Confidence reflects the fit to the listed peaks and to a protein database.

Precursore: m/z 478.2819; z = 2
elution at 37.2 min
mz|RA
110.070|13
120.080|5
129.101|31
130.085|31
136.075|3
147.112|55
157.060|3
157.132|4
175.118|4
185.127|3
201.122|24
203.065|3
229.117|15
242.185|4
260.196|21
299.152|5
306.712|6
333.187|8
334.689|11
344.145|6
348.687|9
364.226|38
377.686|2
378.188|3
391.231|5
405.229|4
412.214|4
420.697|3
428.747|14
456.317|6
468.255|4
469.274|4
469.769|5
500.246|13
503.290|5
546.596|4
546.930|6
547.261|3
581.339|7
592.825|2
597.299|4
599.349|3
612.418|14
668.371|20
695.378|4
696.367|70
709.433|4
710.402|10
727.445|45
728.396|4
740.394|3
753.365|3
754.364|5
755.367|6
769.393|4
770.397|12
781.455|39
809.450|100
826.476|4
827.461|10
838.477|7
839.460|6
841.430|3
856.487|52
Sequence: VEDRPVLK (confident, 99%)
Formula: C42H74N12O13; Intensity explained: 79%; Bonds covered: 7 of 7; Stretches of unproven order: none
Labelled peaks:
| m/z | ion |
|---|---|
| 147.112 | y1+ |
| 260.196 | y2+ |
| 456.317 | y4+ |
| 612.418 | y5+ |
| 306.712 | y5++ |
| 727.445 | y6+ |
| 364.226 | y6++ |
| 856.487 | y7+ |
| 428.747 | y7++ |
| 229.117 | b2+ |
| 344.145 | b3+ |
| 500.246 | b4+ |
| 597.299 | b5+ |
| 299.152 | b5++ |
| 696.367 | b6+ |
| 348.687 | b6++ |
| 809.450 | b7+ |
| 405.229 | b7++ |
| 129.101 | y1-H2O+ |
| 130.085 | y1-NH3+ |
| 242.185 | y2-H2O+ |
| 709.433 | y6-H2O+ |
| 838.477 | y7-H2O+ |
| 839.460 | y7-NH3+ |
| 201.122 | a2+ |
| 668.371 | a6+ |
| 781.455 | a7+ |
| 469.274 | parent-H2O++ |
| 469.769 | parent-NH3++ |
| 468.255 | int. DRPV |

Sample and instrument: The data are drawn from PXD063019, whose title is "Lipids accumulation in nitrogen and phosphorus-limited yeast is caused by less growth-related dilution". Species in the dataset: Yarrowia lipolytica and Rhodotorula toruloides. Experimental condition: strain: IFO0880; material: cells; method: label-free data-dependent acquisition, Orbitrap Fusion Lumos. The protease here was trypsin. Fragmentation by HCD.